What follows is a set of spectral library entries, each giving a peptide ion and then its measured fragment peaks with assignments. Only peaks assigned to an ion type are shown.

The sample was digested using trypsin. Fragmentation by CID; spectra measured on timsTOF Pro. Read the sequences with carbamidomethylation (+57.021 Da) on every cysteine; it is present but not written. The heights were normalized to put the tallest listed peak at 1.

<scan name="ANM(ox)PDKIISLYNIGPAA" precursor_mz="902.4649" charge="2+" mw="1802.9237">
<peak_mz>258.142 315.163 542.290 705.353 765.382 773.899 899.457 986.487 1082.563 1099.573 1262.650 1376.684 1489.764 1546.796 1714.878 1803.923</peak_mz>
<rel>0.298 0.270 0.519 0.272 0.136 0.075 0.450 0.078 0.081 0.447 0.361 0.574 0.289 0.205 0.173 1.000</rel>
<assignment>"y3" "y4" "y6" "y7" "b14-NH3^2" "b14^2" "b8" "b9" "b10-NH3" "b10" "b11" "b12" "b13" "b14" "b16" "parent"</assignment>
</scan>
Confidence: 0.90
Other contenders: ANMP(ox)DKIISLYNIGPAA (0.05)

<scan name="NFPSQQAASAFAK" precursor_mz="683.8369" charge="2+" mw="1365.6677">
<peak_mz>262.115 359.169 436.249 441.207 461.241 523.282 544.775 574.260 594.316 647.340 665.357 674.827 793.418 991.479 1008.515 1105.557 1252.610</peak_mz>
<rel>0.030 0.030 0.018 0.018 0.011 0.012 0.029 0.010 0.071 0.017 0.081 0.024 0.029 0.019 0.018 1.000 0.118</rel>
<assignment>"b2" "b3" "y4" "int(PSQQ)" "y9^2" "y5" "y11-NH3^2" "b5" "y6" "y7-H2O" "y7" "parent-H2O^2" "y8" "y10-NH3" "y10" "y11" "y12"</assignment>
</scan>
Confidence: 0.99